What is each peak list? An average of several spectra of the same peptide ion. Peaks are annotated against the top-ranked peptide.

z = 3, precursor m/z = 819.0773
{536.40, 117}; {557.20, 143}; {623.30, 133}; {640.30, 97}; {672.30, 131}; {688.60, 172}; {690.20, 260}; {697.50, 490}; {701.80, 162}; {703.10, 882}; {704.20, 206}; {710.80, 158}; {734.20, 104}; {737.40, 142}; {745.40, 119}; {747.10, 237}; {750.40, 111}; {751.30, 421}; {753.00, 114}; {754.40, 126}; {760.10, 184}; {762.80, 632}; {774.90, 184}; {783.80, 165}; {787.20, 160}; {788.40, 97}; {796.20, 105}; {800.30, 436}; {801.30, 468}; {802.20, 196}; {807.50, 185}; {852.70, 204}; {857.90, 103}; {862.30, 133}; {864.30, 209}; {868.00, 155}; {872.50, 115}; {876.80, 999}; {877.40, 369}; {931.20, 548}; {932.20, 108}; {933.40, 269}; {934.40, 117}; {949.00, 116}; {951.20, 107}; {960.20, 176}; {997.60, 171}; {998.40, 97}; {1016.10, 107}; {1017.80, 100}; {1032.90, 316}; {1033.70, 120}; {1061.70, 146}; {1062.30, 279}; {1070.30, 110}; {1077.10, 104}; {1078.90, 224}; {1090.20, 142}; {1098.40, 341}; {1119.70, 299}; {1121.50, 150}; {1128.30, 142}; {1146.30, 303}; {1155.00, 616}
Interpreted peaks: y5 at 623.30 | y11^2 at 640.30 | y12^2 at 697.50 | b6 at 703.10 | b6 iso1 at 704.20 | y6 at 751.30 | y13^2 at 762.80 | b14^2 at 796.20 | b7-H2O at 800.30 | b15^2 at 852.70 | y7 at 864.30 | y15^2 at 876.80 | b8 at 931.20 | b8 iso1 at 932.20 | y16^2 at 933.40 | b17^2 at 960.20 | y17^2 at 997.60 | b18-H2O^2 at 1032.90 | b9 at 1062.30 | y18^2 at 1078.90 | b19^2 at 1098.40 | y19^2 at 1128.30 | b20^2 at 1155.00
Likeliest peptide: AQVYQIDLMNNGDEIQSYLLK [high, 99%]
Mods: none; Molecular formula: C108H171N27O36S; Monoisotopic mass: 2454.2101 Da; Intensity explained: 55%; Bonds covered: 14 of 20; Species: Schizosaccharomyces pombe; Residues the ladder does not order: A1-Q2, D7-L8, N11-E14, Y18-L19

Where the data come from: Organism of origin: Schizosaccharomyces pombe. Precursor fragmentation: CID. MS2 resolution: low (0.5 m/z tolerance).